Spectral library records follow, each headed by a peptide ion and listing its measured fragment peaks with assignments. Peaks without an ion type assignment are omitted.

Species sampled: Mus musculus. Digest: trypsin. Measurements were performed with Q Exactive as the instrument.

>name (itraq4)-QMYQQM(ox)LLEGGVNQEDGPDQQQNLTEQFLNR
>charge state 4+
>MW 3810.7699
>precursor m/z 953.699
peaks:
<1262.65, 31> = y10
<1134.59, 61> = y9
<1083.51, 54> = b7
<1020.54, 31> = y8
<970.43, 87> = b6
<907.46, 99> = y7
<823.39, 100> = b5
<806.42, 46> = y6
<695.33, 95> = b4
<677.37, 66> = y5
<567.27, 72> = b3
<549.31, 51> = y4
<404.21, 43> = b2
<402.25, 66> = y3
<341.15, 31> = PDQ internal
<289.16, 60> = y2
<273.17, 32> = b1
<272.14, 37> = y2-17
<270.11, 34> = DGP internal
<244.09, 36> = DQ internal
<243.11, 51> = NQ internal
<213.09, 39> = PD internal
<175.12, 98> = y1
<155.08, 31> = GP internal
<145.11, 34> = intact tag
<120.08, 31> = Imm-F
<101.07, 65> = Imm-Q
END
Conf.: almost certain, 99%